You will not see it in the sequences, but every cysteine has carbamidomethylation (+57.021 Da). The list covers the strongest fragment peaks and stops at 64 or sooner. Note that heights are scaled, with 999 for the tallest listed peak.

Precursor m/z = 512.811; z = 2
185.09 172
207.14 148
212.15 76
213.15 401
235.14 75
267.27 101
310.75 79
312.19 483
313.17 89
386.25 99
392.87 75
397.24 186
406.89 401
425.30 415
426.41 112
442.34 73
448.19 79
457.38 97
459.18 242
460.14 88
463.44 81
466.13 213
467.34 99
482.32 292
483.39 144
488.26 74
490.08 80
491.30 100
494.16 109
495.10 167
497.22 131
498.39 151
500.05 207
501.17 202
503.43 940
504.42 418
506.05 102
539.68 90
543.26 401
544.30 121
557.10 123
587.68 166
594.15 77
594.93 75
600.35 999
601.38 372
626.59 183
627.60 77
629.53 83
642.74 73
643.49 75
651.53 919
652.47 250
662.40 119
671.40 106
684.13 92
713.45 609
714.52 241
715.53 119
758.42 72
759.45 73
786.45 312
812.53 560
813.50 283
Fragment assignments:
- 185.09: a2
- 213.15: b2
- 312.19: b3
- 397.24: a4
- 406.89: y9(2+)
- 425.30: b4
- 426.41: b4 13C
- 463.44: y10(2+)
- 482.32: b5
- 543.26: y6
- 544.30: y6 13C
- 600.35: y7
- 601.38: y7 13C
- 713.45: y8
- 714.52: y8 13C
- 812.53: y9
- 813.50: y9 13C
Match: VLVLGPNGAGK
Match confidence: confident, 99%
Modifications: none | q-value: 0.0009 | Protein match: ABC transporter domain-containing protein (CHLRE_06g271850v5, A0A2K3DNE2) | Protein positions: 509-519 | Neutral mass: 1023.607 Da | Order not shown by the fragments: P6-K11

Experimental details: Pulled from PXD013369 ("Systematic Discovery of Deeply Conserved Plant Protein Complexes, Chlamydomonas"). Sample source (organism): Chlamydomonas reinhardtii. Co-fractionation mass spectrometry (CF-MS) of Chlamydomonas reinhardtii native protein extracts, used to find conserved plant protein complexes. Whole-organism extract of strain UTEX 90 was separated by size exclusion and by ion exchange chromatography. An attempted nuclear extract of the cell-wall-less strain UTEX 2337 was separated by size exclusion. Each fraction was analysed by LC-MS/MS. Recorded for this sample: run type: fraction series; strain: UTEX 2337 (cell wall-less); material: whole cells; extract: nuclear extract (CelLytic PN kit); method: size exclusion fractionation (BioSep-SEC-s4000), Orbitrap Fusion; fraction: 27. Protease used: trypsin. MS2 resolution: low (0.5 m/z tolerance).